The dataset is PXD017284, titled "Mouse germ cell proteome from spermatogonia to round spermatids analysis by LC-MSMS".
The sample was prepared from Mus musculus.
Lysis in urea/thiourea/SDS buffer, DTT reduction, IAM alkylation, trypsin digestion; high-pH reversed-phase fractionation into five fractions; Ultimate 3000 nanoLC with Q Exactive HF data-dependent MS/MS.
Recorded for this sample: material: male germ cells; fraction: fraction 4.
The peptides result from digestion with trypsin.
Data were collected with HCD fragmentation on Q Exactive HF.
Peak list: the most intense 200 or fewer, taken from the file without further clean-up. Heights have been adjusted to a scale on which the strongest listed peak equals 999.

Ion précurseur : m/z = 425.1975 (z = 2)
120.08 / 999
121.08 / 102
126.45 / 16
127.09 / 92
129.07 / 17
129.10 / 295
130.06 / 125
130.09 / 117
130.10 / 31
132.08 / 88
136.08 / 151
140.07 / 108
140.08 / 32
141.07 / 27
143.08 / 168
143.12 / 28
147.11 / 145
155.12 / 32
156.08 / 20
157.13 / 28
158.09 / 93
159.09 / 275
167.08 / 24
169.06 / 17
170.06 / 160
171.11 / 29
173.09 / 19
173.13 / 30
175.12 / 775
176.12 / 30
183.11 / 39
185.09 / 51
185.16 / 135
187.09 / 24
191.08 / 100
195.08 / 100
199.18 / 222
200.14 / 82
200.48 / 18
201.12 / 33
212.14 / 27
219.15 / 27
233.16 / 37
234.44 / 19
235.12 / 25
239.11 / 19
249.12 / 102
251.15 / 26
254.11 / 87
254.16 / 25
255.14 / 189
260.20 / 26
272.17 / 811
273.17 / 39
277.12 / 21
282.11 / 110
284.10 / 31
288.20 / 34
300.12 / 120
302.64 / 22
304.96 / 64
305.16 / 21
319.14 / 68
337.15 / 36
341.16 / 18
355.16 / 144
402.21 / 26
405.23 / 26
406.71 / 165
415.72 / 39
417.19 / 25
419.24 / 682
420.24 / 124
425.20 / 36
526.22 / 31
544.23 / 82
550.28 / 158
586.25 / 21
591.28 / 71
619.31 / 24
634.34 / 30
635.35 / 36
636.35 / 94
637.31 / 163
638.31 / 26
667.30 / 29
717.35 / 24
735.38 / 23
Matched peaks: 175.12 -> y1 +R | 272.17 -> y2 +P | 419.24 -> y3 +F | 550.28 -> y4 +M | 637.31 -> y5 +S | 300.12 -> b3 +(pyro)-QTS | 158.09 -> y1-NH3 | 254.16 -> y2-H2O | 255.14 -> y2-NH3 | 402.21 -> y3-NH3 | 195.08 -> b2-H2O | 282.11 -> b3-H2O | 185.09 -> a2 | 425.20 -> prec²⁺ | 120.08 -> Imm-F | 121.08 -> Imm-F iso1 | 176.12 -> y1 iso1 | 273.17 -> y2 iso1 | 420.24 -> y3 iso1
Assignment: (pyro)-QTSMFPR (99%)
Elemental formula: C37H56N10O11S
Theoretical neutral mass: 848.3851 Da
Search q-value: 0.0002
Species: Mus musculus
Measured neutral mass: 848.380 Da